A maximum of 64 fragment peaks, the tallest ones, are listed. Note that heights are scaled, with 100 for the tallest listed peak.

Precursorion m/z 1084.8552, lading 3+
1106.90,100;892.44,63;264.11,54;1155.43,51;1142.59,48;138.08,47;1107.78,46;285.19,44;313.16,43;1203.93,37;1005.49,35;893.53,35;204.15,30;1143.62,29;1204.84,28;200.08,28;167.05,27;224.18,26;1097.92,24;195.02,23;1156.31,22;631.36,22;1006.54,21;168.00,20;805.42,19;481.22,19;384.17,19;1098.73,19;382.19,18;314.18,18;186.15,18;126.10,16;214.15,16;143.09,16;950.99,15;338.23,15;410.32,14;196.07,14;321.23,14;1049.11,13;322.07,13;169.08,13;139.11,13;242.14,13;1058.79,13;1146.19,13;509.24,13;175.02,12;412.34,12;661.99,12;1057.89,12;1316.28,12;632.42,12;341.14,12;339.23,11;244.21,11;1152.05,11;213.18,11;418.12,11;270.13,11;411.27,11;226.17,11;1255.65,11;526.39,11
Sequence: AAGLVNPGS(ph)PPPPTQQNQYIHISSSPQSSGR
Conf.: 90%
Elemental formula: C136H215N42O49P; Calculated monoisotopic mass: 3251.5361 Da; Precursor mass error: +2.4 ppm; Matched intensity: 48%; Backbone bonds with an ion: 15 of 30; Protein: Ataxin-1 (Atxn1, P54254); Protein positions: 205-235; Taxon: Mus musculus; Neutral mass: 3251.544 Da; Residues the ladder does not order: P7-S9, P12-Y19, P26-G30
Ion assignments: 175.02 is y1, 631.36 is y6, 805.42 is y8, 892.44 is y9, 1005.49 is y10, 1142.59 is y11, 1255.65 is y12, 1106.90 is y20^2, 1155.43 is y21^2, 1203.93 is y22^2, 143.09 is b2, 200.08 is b3, 313.16 is b4, 412.34 is b5, 526.39 is b6, 214.15 is y2-18, 1049.11 is y19-18^2, 1146.19 is y21-18^2, 285.19 is a4, 632.42 is y6 iso1, 893.53 is y9 iso1, 1006.54 is y10 iso1, 1143.62 is y11 iso1

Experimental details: The material is from Mus musculus. Spectra from Orbitrap Fusion Lumos. Expect fragment mass errors of up to 0.5 m/z.